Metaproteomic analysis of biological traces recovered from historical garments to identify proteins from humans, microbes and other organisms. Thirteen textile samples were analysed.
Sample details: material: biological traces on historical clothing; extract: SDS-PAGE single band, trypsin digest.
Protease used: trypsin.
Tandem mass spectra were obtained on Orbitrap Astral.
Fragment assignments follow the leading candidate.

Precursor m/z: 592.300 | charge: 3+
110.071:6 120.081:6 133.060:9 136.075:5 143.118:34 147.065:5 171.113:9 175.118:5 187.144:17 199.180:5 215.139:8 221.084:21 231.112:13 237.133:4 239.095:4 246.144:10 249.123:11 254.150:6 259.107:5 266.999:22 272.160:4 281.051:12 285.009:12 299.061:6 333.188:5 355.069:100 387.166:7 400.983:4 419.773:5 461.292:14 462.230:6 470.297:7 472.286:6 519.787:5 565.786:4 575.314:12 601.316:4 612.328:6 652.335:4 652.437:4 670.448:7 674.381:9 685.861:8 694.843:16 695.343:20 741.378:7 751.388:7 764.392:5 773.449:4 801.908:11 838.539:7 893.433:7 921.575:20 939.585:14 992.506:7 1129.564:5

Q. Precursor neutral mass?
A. The m/z less the proton mass (1.00728), all multiplied by 3, is 1773.878 Da.

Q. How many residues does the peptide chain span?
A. 15 amino acid residues.

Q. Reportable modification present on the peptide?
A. No, there is none to report.

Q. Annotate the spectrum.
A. 175.118 [y1 +R] | 333.188 [y3 +TG] | 462.230 [y4 +E] | 575.314 [y5 +L] | 674.381 [y6 +V] | 773.449 [y7 +V] | 519.787 [y9^2 +HQ] | 612.328 [y11^2 +GQ] | 685.861 [y12^2 +F] | 741.378 [y13-17^2] | 259.107 [b2-18] | 387.166 [b3-18] | 249.123 [a2] | 110.071 [Imm-H] | 120.081 [Imm-F]

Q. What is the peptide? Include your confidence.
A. EFQFGQHQVVLETGR
Match confidence: firm

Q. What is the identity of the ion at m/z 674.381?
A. m/z 674.381 represents y6, namely the last 6 residues (VLETGR), charge 1+.